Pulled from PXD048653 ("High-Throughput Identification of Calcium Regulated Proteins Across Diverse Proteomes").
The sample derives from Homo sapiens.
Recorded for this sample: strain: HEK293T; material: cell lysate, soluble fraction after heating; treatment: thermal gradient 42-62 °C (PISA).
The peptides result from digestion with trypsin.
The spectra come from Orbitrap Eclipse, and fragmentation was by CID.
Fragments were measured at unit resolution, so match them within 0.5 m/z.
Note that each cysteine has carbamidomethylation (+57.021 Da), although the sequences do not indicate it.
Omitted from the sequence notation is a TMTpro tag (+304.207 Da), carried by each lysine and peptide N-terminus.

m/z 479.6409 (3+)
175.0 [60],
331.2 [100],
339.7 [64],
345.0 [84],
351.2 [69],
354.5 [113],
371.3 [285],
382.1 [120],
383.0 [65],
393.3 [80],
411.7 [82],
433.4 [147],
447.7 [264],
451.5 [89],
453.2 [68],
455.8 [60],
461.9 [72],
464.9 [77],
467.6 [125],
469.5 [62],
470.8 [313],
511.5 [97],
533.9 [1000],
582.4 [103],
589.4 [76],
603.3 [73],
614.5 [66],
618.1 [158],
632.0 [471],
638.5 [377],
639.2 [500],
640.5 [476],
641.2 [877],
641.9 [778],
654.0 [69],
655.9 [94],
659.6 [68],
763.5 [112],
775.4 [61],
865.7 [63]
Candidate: KLSEPVR, probability 90%
Mods: only the fixed ones; Calculated monoisotopic mass: 1435.9008 Da; Precursor mass error: +0.1 ppm; Bonds covered: 4 of 6; Precursor neutral mass: 1435.901 Da; Order not fixed by the main ion series: K1-S3
Peaks accounted for: 533.9 [b4++]; 632.0 [b6++]; 371.3 [y3]; 582.4 [b5++]; 469.5 [b3++]; 175.0 [y1]